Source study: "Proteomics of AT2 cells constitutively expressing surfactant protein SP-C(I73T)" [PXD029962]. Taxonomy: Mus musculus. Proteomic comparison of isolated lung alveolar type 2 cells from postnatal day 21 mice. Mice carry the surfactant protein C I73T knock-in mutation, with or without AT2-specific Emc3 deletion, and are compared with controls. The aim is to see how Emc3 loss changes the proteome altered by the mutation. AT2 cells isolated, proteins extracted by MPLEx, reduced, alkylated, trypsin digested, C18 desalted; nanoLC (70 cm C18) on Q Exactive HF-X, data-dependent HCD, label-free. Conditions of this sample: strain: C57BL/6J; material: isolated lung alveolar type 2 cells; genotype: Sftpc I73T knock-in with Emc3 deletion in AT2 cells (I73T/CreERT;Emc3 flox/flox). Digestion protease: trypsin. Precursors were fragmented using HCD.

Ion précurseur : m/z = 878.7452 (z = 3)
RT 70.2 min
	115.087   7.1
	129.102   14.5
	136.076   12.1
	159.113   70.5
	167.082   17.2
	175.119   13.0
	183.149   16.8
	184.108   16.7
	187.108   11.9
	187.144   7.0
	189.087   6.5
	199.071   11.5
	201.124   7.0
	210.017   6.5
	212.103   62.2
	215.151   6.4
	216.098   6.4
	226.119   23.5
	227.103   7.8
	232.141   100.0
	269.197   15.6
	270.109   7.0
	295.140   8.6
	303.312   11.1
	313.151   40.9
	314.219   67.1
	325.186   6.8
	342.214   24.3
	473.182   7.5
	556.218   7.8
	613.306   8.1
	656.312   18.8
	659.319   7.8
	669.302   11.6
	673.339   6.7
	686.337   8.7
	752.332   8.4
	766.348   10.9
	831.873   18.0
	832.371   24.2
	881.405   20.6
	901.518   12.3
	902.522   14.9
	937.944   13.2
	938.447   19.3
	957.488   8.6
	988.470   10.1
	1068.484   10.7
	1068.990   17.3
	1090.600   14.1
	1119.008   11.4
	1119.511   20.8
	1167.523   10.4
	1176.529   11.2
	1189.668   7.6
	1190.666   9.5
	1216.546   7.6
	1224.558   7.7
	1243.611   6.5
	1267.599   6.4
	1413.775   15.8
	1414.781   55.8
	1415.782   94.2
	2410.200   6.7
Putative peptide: SVPNTC[Carbamidomethyl]TLVMC[Carbamidomethyl]SPTENGLP[Oxidation]GRDGR (near certain, 99%)
PTMs: carbamidomethylation on C6, carbamidomethylation on C11 and oxidation on P19
Molecular formula: C105H176N34O39S3
Calculated monoisotopic mass: 2633.1996 Da
Matched intensity: 43%
Species: Mus musculus
Residues the ladder does not order: S1-V2, P3-N4, S12-E15, N16-L18, P19-D22
Assigned peaks: y1 (175.119) | y2 (232.141) | y6 (673.339) | y9 (957.488) | y13^2 (686.337) | y14^2 (766.348) | y15^2 (831.873) | y16^2 (881.405) | y17^2 (937.944) | y18^2 (988.470) | y19^2 (1068.484) | y20^2 (1119.008) | y22^2 (1224.558) | b2 (187.108) | y6-17 (656.312) | y12-17 (1267.599) | y21-17^2 (1167.523) | a2 (159.113) | internal PNT-18 (295.140) | internal PNT (313.151) | internal PNTC[Carbamidomethyl] (473.182) | y15^2+i (832.371) | y17^2+i (938.447) | y19^2+i (1068.990) | y20^2+i (1119.511)